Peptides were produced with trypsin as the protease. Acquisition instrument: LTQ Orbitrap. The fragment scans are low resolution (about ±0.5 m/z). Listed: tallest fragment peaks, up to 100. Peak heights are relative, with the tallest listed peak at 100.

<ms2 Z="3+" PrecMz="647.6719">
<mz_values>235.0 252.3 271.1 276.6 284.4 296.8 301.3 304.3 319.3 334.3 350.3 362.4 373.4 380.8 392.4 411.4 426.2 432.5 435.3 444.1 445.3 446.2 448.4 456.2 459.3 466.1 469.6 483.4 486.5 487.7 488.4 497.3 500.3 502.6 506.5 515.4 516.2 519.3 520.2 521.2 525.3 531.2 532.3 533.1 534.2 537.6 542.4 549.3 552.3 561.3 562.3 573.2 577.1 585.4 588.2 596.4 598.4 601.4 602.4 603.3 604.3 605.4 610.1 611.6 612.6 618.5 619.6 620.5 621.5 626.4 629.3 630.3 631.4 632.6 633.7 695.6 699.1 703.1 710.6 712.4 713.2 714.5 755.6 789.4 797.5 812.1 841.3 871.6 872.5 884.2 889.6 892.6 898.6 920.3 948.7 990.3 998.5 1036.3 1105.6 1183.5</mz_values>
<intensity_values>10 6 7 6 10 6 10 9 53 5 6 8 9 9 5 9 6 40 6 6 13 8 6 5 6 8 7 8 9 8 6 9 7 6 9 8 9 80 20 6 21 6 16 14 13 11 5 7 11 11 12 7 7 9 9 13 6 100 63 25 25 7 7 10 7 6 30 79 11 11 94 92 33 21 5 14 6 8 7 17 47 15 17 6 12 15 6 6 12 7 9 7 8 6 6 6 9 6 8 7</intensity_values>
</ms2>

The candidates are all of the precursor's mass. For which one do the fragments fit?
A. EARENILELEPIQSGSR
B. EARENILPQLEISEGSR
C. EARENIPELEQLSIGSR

The answer is C, EARENIPELEQLSIGSR. The b and y ion matches total 6 for A, 7 for B and 12 for C.

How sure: secure, 99%
Fragment assignments:
- y(3), 319.3
- y(7)++, 380.8
- y(4), 432.5
- y(8)++, 445.3
- y(5), 519.3
- y(5) 13C, 520.2
- b(6), 713.2
- b(13)++, 755.6
- b(14)++, 812.1
- b(16)++, 884.2
- y(8), 889.6